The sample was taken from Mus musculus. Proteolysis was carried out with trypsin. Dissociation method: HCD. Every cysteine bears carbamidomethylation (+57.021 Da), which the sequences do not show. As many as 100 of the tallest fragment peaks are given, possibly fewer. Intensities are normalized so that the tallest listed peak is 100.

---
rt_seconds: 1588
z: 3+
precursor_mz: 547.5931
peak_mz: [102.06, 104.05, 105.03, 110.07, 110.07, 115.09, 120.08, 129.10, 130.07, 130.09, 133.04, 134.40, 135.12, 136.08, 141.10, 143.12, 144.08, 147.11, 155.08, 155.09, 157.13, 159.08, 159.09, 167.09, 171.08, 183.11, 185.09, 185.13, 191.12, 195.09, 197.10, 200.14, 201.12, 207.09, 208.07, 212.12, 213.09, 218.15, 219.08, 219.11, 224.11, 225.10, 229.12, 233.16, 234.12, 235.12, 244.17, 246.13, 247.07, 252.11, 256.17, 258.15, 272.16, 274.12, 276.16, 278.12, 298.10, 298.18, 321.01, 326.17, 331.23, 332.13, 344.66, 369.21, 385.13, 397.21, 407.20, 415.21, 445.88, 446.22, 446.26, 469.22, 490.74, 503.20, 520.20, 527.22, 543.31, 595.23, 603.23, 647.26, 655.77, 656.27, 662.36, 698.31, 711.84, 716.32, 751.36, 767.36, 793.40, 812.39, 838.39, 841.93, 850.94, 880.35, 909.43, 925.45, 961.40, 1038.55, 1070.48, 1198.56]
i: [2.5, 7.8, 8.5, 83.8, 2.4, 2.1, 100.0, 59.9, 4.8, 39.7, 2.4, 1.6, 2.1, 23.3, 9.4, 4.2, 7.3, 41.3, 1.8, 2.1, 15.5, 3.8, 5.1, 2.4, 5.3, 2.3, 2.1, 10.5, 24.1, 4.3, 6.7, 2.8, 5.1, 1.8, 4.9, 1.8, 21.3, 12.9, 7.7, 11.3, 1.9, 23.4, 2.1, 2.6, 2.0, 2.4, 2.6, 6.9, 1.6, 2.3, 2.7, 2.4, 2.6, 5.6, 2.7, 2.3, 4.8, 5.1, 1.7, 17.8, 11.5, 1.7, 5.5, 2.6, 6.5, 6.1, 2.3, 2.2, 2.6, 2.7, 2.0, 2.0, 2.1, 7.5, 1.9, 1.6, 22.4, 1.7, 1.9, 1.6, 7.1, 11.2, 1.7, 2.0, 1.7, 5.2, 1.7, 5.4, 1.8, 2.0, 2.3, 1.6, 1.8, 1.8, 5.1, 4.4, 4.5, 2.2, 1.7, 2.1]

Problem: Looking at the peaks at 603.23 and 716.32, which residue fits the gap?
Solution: Measured gap 113.09 versus residue mass 113.08: a match to leucine or isoleucine (L/I).

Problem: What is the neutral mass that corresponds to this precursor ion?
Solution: It is 1639.757 Da, since (m/z − 1.00728) × 3 gives that value.

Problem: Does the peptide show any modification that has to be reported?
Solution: Negative.

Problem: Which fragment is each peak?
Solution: {"imm(M)": 104.05, "imm(H)": 110.07, "imm(F)": 120.08, "y1-H2O": 129.10, "y1-NH3": 130.09, "imm(C(cam))": 133.04, "y1": 147.11, "internal LA-CO": 157.13, "internal AS": 159.08, "internal PD-CO": 185.09, "internal LA": 185.13, "a2": 191.12, "internal SH-CO": 197.10, "y2-H2O": 200.14, "y2-NH3": 201.12, "internal SH-H2O": 207.09, "internal PD": 213.09, "y2": 218.15, "b2": 219.11, "internal NH-CO": 224.11, "internal SH": 225.10, "internal DL": 229.12, "internal HP": 235.12, "internal CL-CO": 246.13, "internal NH": 252.11, "y5++": 272.16, "internal CL": 274.12, "internal HC": 298.10, "internal PDL": 326.17, "y3": 331.23, "internal SHC": 385.13, "internal PDLA": 397.21, "y11+++": 445.88, "y11+++ isotope": 446.22, "y4": 446.26, "y5": 543.31, "b5": 603.23, "b11-NH3++": 647.26, "b11++": 655.77, "y6-H2O": 662.36, "b6-H2O": 698.31, "y12++": 711.84, "b6": 716.32, "y8": 925.45, "b8": 961.40, "y9": 1038.55, "y10": 1198.56}

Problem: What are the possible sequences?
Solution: FASHCLMNHPDLAK
Certainty: 0.99
Other candidates: none found